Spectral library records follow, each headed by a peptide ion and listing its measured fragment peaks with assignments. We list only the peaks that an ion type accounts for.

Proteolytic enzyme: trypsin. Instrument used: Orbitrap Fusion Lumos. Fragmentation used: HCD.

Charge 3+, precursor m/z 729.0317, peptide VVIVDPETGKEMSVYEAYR
171.149	506 [a2];
185.091	68 [int. DP-CO];
185.164	241 [int. VI-CO];
199.144	382 [b2];
213.086	122 [int. DP];
213.159	166 [int. VI];
227.102	64 [int. PE];
312.156	75 [int. VDP];
312.228	165 [b3];
318.145	40 [int. MSV];
328.187	104 [int. IVD];
409.219	70 [y3];
538.262	71 [y4];
701.323	203 [y5];
717.340	77 [y12++];
830.387	1000 [y14++];
878.894	89 [y15-H2O++];
887.425	200 [y7];
887.901	219 [y15++];
937.443	195 [y16++];
993.975	411 [y17++];
1018.467	101 [y8];
1043.503	54 [y18++];
1044.010	87 [y18++ isotope];
1147.509	203 [y9];
1332.622	130 [y11];
1433.670	92 [y12]
Probability correct: 99%